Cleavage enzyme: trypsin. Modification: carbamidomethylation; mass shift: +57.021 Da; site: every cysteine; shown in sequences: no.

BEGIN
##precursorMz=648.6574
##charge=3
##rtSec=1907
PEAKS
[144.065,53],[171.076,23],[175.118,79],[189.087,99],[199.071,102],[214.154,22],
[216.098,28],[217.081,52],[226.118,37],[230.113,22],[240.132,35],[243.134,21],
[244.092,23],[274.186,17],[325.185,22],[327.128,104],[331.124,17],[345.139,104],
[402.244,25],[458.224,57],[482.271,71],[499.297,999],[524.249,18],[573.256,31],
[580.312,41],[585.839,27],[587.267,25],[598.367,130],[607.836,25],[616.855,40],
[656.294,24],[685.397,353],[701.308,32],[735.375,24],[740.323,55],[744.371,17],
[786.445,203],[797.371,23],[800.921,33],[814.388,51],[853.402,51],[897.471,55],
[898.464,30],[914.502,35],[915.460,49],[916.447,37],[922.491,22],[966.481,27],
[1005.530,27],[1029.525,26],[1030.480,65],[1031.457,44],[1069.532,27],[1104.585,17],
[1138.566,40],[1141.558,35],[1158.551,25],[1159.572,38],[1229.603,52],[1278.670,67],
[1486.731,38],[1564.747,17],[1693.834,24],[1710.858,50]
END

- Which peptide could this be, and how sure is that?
    DTQIEKAEDQTSVPQVR, probability 0.90

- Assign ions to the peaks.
  y1 = 175.118 | y2 = 274.186 | y3 = 402.244 | y4 = 499.297 | y5 = 598.367 | y6 = 685.397 | y7 = 786.445 | y8 = 914.502 | y9 = 1029.525 | y11 = 1229.603 | y13 = 1486.731 | b2 = 217.081 | b3 = 345.139 | b4 = 458.224 | b5 = 587.267 | y4-NH3 = 482.271 | y8-NH3 = 897.471 | y15-NH3 = 1710.858 | b2-H2O = 199.071 | b3-H2O = 327.128 | a2 = 189.087 | internal-DQ-CO = 216.098 | internal-PQ = 226.118 | internal-TQ = 230.113 | internal-IE = 243.134 | internal-DQ = 244.092 | internal-VPQ = 325.185
Another precursor seems to contribute: SNELLSEGYER (2+), giving b3 = 331.124 | y4 = 524.249 | y6 = 740.323 | y7 = 853.402 | y8 = 966.481